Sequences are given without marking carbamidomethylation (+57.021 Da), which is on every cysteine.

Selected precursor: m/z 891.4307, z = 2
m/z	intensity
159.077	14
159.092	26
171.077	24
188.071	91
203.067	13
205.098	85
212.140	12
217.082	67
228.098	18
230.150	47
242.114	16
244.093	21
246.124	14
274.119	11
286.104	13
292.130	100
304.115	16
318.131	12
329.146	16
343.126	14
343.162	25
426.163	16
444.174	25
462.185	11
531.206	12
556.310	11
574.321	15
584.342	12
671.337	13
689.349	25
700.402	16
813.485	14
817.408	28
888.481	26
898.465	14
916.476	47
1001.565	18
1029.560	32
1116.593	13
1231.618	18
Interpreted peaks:
205.10 → y1 +W
292.13 → y2 +S
217.08 → b2 +SE
318.13 → b3 +T
574.32 → b5 +KK
689.35 → b6 +D
817.41 → b7 +Q
916.48 → b8 +V
1029.56 → b9 +I
1116.59 → b10 +S
1231.62 → b11 +D
274.12 → y2-H2O
556.31 → b5-H2O
671.34 → b6-H2O
898.47 → b8-H2O
888.48 → a8
1001.57 → a9
159.08 → TG internal
203.07 → SD internal
212.14 → TK-H2O internal
230.15 → TK internal
244.09 → DQ internal
286.10 → SDT-H2O internal
304.12 → SDT internal
343.16 → DQV internal
159.09 → imm(W)
Interpretation: SETKKDQVISDTGTSW
Certainty: 0.99
Competing matches: none
Mods: none
Formula: C75H120N20O30
Explained intensity: 71%
Bonds covered: 11 of 15
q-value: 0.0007
Protein: Aspartic protease 1 (asp-1, G5EEI4)
Position in protein: 268-283
Taxon: Caenorhabditis elegans
Observed mass: 1780.847 Da

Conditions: organism=Caenorhabditis elegans. Sample details: strain: syp-4::ha(ie29); gfp::cosa-1(meIs8); genotype: HA-tagged SYP-4, GFP-tagged COSA-1; material: meiotic nuclei from germline; time: young adult (48 hours after L1); medium: peptone-enriched nematode growth medium with E. coli OP50; treatment: bait: anti-HA antibody (SYP-4::HA); extract: anti-HA immunoprecipitation, in-gel digestion. Protein digestion was performed with chymotrypsin.